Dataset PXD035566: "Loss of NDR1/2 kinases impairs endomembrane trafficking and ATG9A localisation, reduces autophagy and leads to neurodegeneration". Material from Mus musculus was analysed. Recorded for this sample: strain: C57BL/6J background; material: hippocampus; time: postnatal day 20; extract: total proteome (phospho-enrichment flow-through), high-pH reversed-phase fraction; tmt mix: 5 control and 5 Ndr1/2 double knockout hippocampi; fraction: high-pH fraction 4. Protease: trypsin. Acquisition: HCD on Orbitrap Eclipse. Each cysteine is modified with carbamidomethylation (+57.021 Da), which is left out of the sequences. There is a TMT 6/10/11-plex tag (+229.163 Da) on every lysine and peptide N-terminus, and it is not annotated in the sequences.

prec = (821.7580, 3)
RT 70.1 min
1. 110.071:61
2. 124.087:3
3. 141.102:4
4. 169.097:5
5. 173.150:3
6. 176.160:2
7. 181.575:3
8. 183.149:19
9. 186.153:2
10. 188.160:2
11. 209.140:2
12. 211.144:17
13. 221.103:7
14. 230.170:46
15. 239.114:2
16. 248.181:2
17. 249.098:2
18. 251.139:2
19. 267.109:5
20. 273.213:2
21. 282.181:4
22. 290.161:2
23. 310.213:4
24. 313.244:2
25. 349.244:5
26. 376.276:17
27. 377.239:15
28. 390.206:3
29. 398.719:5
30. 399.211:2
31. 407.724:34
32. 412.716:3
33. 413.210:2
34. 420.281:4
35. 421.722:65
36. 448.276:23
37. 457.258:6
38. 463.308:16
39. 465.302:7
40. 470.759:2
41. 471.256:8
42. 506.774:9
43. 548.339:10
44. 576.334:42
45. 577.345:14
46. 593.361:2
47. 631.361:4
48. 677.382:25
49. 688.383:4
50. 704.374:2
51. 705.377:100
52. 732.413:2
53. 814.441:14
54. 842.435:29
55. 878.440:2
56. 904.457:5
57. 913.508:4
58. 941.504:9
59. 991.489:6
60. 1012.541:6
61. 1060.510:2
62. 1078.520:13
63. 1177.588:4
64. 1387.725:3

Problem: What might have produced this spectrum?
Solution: FAQEHVAPLVSSM[Oxidation]DENSK - 0.99

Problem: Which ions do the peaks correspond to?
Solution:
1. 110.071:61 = immonium H
2. 124.087:3 = unknown
3. 141.102:4 = internal-AP-28
4. 169.097:5 = internal-AP
5. 173.150:3 = unknown
6. 176.160:2 = unknown
7. 181.575:3 = unknown
8. 183.149:19 = internal-PL-28
9. 186.153:2 = unknown
10. 188.160:2 = unknown
11. 209.140:2 = unknown
12. 211.144:17 = internal-PL
13. 221.103:7 = unknown
14. 230.170:46 = whole tag
15. 239.114:2 = internal-EH-28
16. 248.181:2 = unknown
17. 249.098:2 = internal-EH-18
18. 251.139:2 = unknown
19. 267.109:5 = internal-EH
20. 273.213:2 = unknown
21. 282.181:4 = internal-APL
22. 290.161:2 = unknown
23. 310.213:4 = internal-PLV
24. 313.244:2 = unknown
25. 349.244:5 = a1
26. 376.276:17 = y1
27. 377.239:15 = b1
28. 390.206:3 = unknown
29. 398.719:5 = unknown
30. 399.211:2 = unknown
31. 407.724:34 = unknown
32. 412.716:3 = b5-18^2+
33. 413.210:2 = b5-17^2+
34. 420.281:4 = a2
35. 421.722:65 = b5^2+
36. 448.276:23 = b2
37. 457.258:6 = unknown
38. 463.308:16 = y2
39. 465.302:7 = unknown
40. 470.759:2 = unknown
41. 471.256:8 = b6^2+
42. 506.774:9 = b7^2+
43. 548.339:10 = a3
44. 576.334:42 = b3
45. 577.345:14 = y3
46. 593.361:2 = unknown
47. 631.361:4 = unknown
48. 677.382:25 = a4
49. 688.383:4 = y4-18
50. 704.374:2 = unknown
51. 705.377:100 = b4
52. 732.413:2 = unknown
53. 814.441:14 = a5
54. 842.435:29 = b5
55. 878.440:2 = unknown
56. 904.457:5 = y6-64
57. 913.508:4 = a6
58. 941.504:9 = b6
59. 991.489:6 = y7-64
60. 1012.541:6 = b7
61. 1060.510:2 = unknown
62. 1078.520:13 = y8-64
63. 1177.588:4 = y9-64
64. 1387.725:3 = y11-64

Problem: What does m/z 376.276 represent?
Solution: At m/z 376.276: y1, corresponding to the last residue (K), charge 1+.

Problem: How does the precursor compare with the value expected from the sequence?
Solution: With a calculated m/z of 821.7578, the error comes to +0.2 ppm.